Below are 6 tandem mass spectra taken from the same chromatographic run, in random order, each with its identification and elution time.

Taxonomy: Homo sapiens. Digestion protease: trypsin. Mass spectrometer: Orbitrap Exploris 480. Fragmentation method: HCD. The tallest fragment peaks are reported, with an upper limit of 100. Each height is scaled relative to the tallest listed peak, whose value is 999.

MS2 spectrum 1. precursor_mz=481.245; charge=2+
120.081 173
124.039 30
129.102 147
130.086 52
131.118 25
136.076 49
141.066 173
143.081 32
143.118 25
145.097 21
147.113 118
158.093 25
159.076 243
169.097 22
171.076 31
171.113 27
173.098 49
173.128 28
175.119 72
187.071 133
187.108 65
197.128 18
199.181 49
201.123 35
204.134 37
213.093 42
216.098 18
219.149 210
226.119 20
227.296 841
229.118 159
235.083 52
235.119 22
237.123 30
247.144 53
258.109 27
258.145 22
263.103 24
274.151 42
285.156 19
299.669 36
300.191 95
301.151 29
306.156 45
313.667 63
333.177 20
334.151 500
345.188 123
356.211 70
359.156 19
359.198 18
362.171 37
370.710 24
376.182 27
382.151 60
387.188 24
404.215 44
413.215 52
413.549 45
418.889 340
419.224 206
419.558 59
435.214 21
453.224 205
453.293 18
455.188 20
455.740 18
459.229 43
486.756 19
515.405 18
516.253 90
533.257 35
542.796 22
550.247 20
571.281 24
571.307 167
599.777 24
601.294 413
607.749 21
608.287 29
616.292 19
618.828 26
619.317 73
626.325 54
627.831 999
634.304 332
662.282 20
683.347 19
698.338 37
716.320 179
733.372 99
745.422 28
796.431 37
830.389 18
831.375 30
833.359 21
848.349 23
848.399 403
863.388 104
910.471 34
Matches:
1. LN[Deamidated]VTEQEK (confidence 0.99)
Peak assignments:
y1	147.11
y3	404.22
y4	533.26
y5	634.30
y6	733.37
y7	848.40
b2	229.12
y1-H2O	129.10
y1-NH3	130.09
y2-H2O	258.15
y3-NH3	387.19
y5-H2O	616.29
y7-H2O	830.39
y7-NH3	831.38
a2	201.12
a3	300.19
tR = 13.4 min

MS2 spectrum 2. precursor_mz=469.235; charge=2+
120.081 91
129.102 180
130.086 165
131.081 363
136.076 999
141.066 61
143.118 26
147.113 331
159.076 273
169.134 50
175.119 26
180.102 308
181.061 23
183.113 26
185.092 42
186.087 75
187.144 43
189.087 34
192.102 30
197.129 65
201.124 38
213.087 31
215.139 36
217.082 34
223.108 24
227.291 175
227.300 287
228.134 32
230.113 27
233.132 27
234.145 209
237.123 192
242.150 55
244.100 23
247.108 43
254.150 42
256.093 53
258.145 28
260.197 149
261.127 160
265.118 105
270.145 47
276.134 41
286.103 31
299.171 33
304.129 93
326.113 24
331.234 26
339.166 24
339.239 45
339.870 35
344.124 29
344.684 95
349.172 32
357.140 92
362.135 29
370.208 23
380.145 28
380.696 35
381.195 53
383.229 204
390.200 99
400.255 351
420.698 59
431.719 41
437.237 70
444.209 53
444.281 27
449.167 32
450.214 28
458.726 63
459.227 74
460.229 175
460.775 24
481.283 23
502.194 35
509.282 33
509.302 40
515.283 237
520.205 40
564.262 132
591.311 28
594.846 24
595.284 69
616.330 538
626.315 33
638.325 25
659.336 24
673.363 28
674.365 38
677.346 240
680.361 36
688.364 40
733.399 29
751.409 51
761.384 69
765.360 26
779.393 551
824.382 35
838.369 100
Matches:
1. LM[Oxidation]LGGTDSK (confidence 0.99)
Peak assignments:
y1	147.11
y2	234.15
y3	349.17
y6	564.26
y7	677.35
y8	824.38
b2	261.13
y1-H2O	129.10
y1-NH3	130.09
y7-H2O	659.34
b2-CH4SO	197.13
a2	233.13
prec-CH4SO^2	437.24
prec-H2O^2	460.23
tR = 16.2 min

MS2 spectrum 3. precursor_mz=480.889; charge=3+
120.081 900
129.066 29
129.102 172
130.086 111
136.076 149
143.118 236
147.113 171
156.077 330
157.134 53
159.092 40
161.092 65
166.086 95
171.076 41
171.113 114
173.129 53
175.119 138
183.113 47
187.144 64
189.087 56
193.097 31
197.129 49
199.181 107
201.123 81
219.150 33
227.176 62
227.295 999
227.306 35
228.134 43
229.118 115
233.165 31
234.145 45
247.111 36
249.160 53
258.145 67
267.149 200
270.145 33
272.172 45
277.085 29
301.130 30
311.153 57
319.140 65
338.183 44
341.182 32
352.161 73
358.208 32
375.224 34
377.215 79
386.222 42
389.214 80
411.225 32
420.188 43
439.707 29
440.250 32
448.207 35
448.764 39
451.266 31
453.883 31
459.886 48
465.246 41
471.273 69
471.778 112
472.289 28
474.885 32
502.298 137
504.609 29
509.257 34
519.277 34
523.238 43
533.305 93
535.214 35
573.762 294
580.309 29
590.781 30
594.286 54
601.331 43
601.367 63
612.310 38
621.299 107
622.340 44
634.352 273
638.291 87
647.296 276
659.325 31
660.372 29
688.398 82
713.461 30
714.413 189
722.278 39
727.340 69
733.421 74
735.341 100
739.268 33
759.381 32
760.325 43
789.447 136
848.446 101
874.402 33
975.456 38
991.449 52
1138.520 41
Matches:
1. FFTREPQDTYH (confidence 0.99)
Peak assignments:
y1	156.08
y2	319.14
y3	420.19
y4	535.21
y6	760.33
y8^2	523.24
y9^2	573.76
y10^2	647.30
y2-H2O	301.13
y10-H2O^2	638.29
a2	267.15
prec-H2O^3	474.89
immonium F	120.08
immonium Y	136.08
tR = 23.8 min

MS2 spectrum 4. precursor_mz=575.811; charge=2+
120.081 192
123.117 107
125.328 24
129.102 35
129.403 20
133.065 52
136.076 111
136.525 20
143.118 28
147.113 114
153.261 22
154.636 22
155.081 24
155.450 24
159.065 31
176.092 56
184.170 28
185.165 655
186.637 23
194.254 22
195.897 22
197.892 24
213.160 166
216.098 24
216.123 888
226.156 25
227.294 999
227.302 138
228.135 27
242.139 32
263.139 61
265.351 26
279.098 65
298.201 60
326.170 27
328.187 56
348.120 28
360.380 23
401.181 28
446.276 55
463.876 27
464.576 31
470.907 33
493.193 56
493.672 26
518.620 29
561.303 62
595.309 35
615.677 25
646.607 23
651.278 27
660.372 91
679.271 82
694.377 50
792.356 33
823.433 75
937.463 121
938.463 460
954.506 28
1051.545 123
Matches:
1. VLN[Deamidated]YVDWIK (confidence 0.99)
Peak assignments:
y1	147.11
y3	446.28
y4	561.30
y5	660.37
y6	823.43
y7	938.46
y8	1051.55
b2	213.16
b3	328.19
y1-H2O	129.10
a2	185.17
int VDW	401.18
int N[Deamidated]YVD	493.19
immonium Y	136.08
tR = 66.8 min

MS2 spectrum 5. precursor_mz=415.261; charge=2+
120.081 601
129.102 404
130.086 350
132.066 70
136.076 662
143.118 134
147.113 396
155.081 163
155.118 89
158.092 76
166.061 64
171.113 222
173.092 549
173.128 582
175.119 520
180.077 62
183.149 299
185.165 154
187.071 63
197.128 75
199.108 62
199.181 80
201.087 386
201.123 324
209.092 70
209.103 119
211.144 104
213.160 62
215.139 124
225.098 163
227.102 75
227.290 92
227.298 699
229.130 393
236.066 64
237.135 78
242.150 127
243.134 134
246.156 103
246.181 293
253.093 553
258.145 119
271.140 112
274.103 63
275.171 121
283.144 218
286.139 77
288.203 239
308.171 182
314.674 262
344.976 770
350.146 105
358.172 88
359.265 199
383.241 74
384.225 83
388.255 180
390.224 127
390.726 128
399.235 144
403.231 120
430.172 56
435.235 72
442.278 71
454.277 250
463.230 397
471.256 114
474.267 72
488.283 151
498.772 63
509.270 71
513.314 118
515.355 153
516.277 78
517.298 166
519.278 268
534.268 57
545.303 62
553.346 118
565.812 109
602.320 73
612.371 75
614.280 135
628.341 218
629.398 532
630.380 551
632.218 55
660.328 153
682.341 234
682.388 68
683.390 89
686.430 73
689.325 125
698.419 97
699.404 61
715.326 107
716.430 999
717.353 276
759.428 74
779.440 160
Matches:
1. LSNGVIVK (confidence 0.99)
Peak assignments:
y1	147.11
y2	246.18
y3	359.27
y5	515.36
y6	629.40
y7	716.43
b2	201.12
b5	471.26
y1-H2O	129.10
y1-NH3	130.09
y6-NH3	612.37
y7-H2O	698.42
y7-NH3	699.40
a2	173.13
int NGV	271.14
int SNGV	358.17
int NGVI	384.23
tR = 16.1 min

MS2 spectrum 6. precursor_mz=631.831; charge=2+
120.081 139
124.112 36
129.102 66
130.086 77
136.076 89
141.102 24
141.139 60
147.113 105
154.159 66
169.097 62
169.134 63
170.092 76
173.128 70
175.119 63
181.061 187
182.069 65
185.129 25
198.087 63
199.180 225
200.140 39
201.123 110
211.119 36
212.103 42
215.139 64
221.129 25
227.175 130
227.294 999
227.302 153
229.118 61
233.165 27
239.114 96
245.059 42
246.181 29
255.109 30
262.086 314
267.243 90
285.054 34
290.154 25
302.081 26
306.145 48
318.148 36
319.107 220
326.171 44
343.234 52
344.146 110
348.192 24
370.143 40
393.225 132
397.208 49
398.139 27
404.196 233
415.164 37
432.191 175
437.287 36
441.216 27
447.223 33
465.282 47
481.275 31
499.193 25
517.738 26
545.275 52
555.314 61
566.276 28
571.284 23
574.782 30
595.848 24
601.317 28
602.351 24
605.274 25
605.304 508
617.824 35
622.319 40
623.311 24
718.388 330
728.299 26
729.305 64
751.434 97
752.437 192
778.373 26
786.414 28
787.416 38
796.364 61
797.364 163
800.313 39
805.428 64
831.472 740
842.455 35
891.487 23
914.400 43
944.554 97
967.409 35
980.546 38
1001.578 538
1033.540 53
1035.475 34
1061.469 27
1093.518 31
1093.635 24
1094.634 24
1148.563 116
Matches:
1. NM[Oxidation]GIIIPDFAR (confidence 0.99)
Peak assignments:
y1	175.12
y3	393.23
y5	605.30
y6	718.39
y7	831.47
y8	944.55
y9	1001.58
b2	262.09
b3	319.11
b4	432.19
b5	545.28
b2-CH4SO	198.09
b2-NH3	245.06
b3-CH4SO	255.11
b3-NH3	302.08
b4-NH3	415.16
b5-CH4SO	481.28
a4	404.20
int M[Oxidation]GI	318.15
int IPD	326.17
immonium F	120.08
tR = 59.1 min